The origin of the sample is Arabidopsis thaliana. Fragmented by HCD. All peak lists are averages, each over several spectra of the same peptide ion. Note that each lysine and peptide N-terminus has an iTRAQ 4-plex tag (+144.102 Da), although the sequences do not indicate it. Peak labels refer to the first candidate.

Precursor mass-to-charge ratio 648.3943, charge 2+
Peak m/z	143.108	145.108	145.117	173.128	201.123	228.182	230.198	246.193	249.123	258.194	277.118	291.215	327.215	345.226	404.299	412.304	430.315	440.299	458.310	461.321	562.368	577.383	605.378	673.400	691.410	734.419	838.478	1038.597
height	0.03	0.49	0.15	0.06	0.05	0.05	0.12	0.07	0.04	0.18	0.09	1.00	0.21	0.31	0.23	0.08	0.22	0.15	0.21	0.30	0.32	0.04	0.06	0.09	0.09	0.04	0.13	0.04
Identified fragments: 145.108 is intact tag, 173.128 is internal SI-CO, 201.123 is internal SI, 230.198 is a(1), 249.123 is internal FE-CO, 258.194 is b(1), 277.118 is internal FE, 291.215 is y(1), 327.215 is b(2)-H2O, 345.226 is b(2), 404.299 is y(2), 430.315 is a(3), 440.299 is b(3)-H2O, 458.310 is b(3), 461.321 is y(3), 562.368 is y(4), 577.383 is a(4), 605.378 is b(4), 673.400 is y(5)-H2O, 691.410 is y(5), 734.419 is b(5), 838.478 is y(6), 1038.597 is y(8)
Best candidate: LSIFETGIK (confident, 99%)
Mods: only the fixed ones
Chemical formula: C55[13C]6H102N12[15N]2O16
Cleavages seen: 8 of 8
Source protein: ATP synthase subunit beta, chloroplastic (atpB, P19366)
Residues: 146-154
Taxon: Arabidopsis thaliana